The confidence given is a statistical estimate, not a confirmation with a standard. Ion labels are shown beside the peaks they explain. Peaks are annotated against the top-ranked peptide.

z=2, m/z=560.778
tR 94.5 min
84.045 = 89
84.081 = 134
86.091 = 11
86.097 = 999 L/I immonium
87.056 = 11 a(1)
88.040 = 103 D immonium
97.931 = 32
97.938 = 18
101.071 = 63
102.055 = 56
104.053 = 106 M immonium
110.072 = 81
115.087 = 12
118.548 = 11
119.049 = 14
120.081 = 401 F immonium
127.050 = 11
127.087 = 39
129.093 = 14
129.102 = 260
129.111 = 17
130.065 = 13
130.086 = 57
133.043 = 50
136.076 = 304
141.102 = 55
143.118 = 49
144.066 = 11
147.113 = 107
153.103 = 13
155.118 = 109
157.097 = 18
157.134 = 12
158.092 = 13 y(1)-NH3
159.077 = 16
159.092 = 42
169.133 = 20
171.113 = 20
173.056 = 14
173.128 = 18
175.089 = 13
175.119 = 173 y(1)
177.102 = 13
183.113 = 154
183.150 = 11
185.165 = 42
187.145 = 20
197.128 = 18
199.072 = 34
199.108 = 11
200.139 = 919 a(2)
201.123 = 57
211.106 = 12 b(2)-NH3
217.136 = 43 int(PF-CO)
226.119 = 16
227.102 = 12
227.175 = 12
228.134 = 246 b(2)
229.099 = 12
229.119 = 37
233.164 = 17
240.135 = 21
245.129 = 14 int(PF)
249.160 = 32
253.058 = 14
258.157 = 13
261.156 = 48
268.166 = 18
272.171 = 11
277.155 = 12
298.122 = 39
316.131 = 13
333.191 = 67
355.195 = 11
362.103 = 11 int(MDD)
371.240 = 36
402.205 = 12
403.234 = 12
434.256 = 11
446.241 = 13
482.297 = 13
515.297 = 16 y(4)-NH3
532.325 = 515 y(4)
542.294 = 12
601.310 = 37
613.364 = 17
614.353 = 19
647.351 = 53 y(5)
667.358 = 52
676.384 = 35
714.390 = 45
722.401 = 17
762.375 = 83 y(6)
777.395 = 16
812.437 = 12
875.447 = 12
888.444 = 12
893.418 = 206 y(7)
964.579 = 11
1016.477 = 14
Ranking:
#1 NIMDDPFIR (98%)
Chemical formula: C49H77N13O15S | Monoisotopic mass: 1119.5383 Da | Backbone bonds with an ion: 5 of 8 | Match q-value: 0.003 | Protein's organism: Nematostella vectensis | Precursor neutral mass: 1119.541 Da

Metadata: Sampled organism(s): Nematostella vectensis. The digestion used trypsin. MS instrument: Q Exactive | fragmentation: HCD.